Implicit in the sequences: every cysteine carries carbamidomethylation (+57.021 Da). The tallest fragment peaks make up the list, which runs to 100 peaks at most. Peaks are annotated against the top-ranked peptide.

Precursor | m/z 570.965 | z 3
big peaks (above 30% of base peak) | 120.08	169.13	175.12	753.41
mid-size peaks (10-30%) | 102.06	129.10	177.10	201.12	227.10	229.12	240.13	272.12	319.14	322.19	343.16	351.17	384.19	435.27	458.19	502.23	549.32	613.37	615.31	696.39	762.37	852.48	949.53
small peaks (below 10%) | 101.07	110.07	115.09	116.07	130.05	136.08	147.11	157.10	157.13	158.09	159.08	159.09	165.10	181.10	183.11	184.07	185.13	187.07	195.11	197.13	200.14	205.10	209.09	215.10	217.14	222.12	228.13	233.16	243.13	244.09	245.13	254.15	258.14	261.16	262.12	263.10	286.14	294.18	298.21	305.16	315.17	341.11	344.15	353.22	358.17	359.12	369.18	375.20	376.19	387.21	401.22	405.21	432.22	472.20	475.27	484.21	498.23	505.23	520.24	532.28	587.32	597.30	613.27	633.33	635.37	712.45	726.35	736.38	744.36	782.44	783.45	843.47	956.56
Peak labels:
ion	m/z
y1	175.12
y2	322.19
y3	435.27
y4	549.32
y5	696.39
y6	753.41
y7	852.48
y8	949.53
y8^2+	475.27
b2	258.14
b3	405.21
b4	520.24
b5	633.33
b6	762.37
y1-NH3	158.09
y2-NH3	305.16
y4-NH3	532.28
y6-NH3	736.38
y10-H2O^2+	587.32
b2-H2O	240.13
b3-H2O	387.21
b4-H2O	502.23
b5-H2O	615.31
b6-H2O	744.36
a1	102.06
internal-VG-CO	129.10
internal-VG	157.10
internal-PV-CO	169.13
internal-GF-CO	177.10
internal-PV	197.13
internal-NL-CO	200.14
internal-DL-CO	201.12
internal-GF	205.10
internal-EP-H2O	209.09
internal-EP	227.10
internal-NL	228.13
internal-DL	229.12
internal-LF-CO	233.16
internal-LE	243.13
internal-PVG	254.15
internal-LF	261.16
internal-FN	262.12
internal-FD	263.10
internal-GFN	319.14
internal-FNL	375.20
internal-FDL	376.19
internal-PVGF	401.22
internal-GFNL	432.22
imm(F)	120.08
Ranking: {"EKFDLEPVGFNLFR": "very high, 99%"}
Modified residues: none | Chemical formula: C81H119N19O22 | Share of listed intensity explained: 70% | Cleavages seen: 12 of 13 | From protein: Large ribosomal subunit protein mL38 (mrpl35, Q7RXV8)

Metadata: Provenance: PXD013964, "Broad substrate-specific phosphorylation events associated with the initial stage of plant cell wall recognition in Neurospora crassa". The origin of the sample is Neurospora crassa. Protein digestion was performed with trypsin. The peptides were measured on Q Exactive.